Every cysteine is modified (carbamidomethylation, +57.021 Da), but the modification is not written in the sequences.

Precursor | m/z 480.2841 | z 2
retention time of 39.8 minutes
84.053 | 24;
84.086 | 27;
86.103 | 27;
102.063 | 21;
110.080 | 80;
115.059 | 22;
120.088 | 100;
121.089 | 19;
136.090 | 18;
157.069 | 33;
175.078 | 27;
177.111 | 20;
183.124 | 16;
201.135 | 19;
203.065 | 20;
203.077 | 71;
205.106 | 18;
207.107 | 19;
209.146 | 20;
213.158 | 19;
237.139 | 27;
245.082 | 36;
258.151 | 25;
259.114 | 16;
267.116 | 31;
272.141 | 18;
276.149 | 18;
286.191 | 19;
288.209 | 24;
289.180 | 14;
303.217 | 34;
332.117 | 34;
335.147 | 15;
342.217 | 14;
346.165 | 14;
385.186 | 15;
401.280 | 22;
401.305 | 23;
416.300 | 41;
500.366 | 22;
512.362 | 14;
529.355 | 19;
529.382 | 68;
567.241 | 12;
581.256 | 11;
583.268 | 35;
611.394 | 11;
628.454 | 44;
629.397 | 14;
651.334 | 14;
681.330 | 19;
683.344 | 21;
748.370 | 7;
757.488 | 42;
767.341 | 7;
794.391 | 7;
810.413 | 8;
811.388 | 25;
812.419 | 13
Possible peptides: {"SDEVIIRK": 0.98}
Chemical formula: C41H74N12O14
Monoisotopic mass: 958.5447 Da
Precursor mass error: +9.3 ppm
Bond coverage: 5 of 7
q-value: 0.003
Organism: Helicobacter pylori
Labelled peaks: {"203.065": "b2", "286.191": "y2-NH3", "303.217": "y2", "416.300": "y3", "512.362": "y4-NH3", "529.382": "y4", "628.454": "y5", "757.488": "y6"}

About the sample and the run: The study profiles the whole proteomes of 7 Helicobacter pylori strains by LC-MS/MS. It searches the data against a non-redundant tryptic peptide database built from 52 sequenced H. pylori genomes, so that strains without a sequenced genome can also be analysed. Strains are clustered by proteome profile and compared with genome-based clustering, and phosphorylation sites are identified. Experimental condition: organism: Helicobacter pylori. Digestion of the proteins employed trypsin.